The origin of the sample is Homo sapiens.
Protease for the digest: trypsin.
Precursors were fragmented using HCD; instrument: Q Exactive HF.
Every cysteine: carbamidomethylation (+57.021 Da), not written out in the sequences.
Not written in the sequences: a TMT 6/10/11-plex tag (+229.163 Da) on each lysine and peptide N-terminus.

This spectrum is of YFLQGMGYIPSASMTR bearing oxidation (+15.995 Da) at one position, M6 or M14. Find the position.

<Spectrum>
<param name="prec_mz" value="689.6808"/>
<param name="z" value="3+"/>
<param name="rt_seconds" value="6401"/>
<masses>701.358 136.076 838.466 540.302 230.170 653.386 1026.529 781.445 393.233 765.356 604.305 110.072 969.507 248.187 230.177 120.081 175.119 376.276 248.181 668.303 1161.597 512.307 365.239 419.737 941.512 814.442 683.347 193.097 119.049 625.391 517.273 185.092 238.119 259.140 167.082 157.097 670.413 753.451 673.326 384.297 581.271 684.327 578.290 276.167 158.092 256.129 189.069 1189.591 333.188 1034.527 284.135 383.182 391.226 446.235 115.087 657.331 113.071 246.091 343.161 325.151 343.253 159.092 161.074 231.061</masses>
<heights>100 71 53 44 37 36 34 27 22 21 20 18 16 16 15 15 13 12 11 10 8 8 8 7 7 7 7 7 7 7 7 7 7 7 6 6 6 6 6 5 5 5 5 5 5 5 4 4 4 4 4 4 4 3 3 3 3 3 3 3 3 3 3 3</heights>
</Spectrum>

The modified residue is M14: YFLQGMGYIPSASM[+15.9949]TR. The ions y7 at 765.356, b6 at 969.507 and b7 at 1026.529 fit M14 and not M6.

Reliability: 99%
Identified fragments: y7-CH4SO 701.358 | imm(Y) 136.076 | b5 838.466 | b2 540.302 | whole tag 230.170 | b3 653.386 | b7 1026.529 | b4 781.445 | b1 393.233 | y7 765.356 | y6-CH4SO 604.305 | b6 969.507 | imm(F) 120.081 | y1 175.119 | y6 668.303 | a8 1161.597 | a2 512.307 | a1 365.239 | a6 941.512 | y8-CH4SO 814.442 | a3 625.391 | y5-CH4SO 517.273 | PS internal 185.092 | PSA-H2O internal 238.119 | y2-NH3 259.140 | PS-H2O internal 167.082 | PS-CO internal 157.097 | a4 753.451 | y5 581.271 | y2 276.167 | y1-NH3 158.092 | PSA internal 256.129 | GM internal 189.069 | b8 1189.591 | y10-CH4SO 1034.527 | y7^2 383.182 | y4-CH4SO 446.235 | GMG internal 246.091 | PSAS internal 343.161 | GM-CO internal 161.074